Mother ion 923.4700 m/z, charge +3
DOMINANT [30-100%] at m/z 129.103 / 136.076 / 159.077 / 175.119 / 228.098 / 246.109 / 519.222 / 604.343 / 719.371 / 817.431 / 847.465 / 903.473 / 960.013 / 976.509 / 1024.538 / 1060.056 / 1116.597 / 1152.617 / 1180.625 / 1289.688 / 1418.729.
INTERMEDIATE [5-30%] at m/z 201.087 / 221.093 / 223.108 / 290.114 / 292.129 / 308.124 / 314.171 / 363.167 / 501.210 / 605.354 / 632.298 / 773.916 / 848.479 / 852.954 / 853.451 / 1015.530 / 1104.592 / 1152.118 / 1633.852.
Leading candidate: TGSYGALAEITASKEGQKEKDTAGVTR (prob. 0.99)
Molecular formula: C116H194N34O44
Cleavages seen: 19 of 26
Protein match: Protein phosphatase 1 regulatory subunit 12A (PPP1R12A, O14974)
Residues: 443-469
Taxon: Homo sapiens
Residues whose order the peaks leave open: T1-G2, G16-K18, T22-T26
Assigned peaks:
* 175.119 = y1
* 604.343 = y6
* 719.371 = y7
* 847.465 = y8
* 976.509 = y9
* 1289.688 = y12
* 1418.729 = y13
* 773.916 = y14++
* 1633.852 = y15
* 817.431 = y15++
* 852.954 = y16++
* 903.473 = y17++
* 960.013 = y18++
* 1024.538 = y19++
* 1060.056 = y20++
* 1116.597 = y21++
* 1152.118 = y22++
* 1180.625 = y23++
* 159.077 = b2
* 246.109 = b3
* 1015.530 = y19-H2O++
* 228.098 = b3-H2O
* 519.222 = b6-H2O
* 201.087 = int(AE)
* 221.093 = int(YG)
* 290.114 = int(GSY-H2O)
* 292.129 = int(YGA)
* 308.124 = int(GSY)
* 314.171 = int(LAE)
* 136.076 = imm Y
* 853.451 = y16++ 13C
* 1152.617 = y22++ 13C

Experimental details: This sample is of Homo sapiens origin. The sample: material: peripheral blood mononuclear cells; treatment: inflammatory stimulation; extract: nuclear proteins; method: Q Exactive LC-MS/MS. Proteolytic enzyme: trypsin. MS/MS fragmentation: HCD.